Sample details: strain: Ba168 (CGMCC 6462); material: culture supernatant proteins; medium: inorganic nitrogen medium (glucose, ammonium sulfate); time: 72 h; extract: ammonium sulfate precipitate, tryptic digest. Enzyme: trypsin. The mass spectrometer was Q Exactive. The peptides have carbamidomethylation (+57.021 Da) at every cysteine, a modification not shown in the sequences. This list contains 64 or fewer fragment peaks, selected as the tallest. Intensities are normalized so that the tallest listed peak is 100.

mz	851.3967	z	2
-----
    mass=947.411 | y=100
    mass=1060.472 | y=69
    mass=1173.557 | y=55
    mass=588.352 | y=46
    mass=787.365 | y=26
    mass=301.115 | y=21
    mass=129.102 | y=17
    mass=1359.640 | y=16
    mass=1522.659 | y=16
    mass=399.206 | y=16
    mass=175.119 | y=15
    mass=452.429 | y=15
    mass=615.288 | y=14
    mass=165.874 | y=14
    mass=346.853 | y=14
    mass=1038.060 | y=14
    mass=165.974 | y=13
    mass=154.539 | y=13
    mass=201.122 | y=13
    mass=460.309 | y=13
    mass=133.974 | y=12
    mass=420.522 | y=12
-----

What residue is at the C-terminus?
Arginine (R).

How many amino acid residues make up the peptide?
15 residues long.

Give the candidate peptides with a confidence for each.
1) VENGELLCTATDSHR - 99%

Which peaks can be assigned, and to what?
m/z 175.119: y1
m/z 201.122: a2
m/z 301.115: internal-ENG
m/z 399.206: y3
m/z 615.288: y5
m/z 787.365: y7
m/z 947.411: y8
m/z 1060.472: y9
m/z 1173.557: y10
m/z 1359.640: y12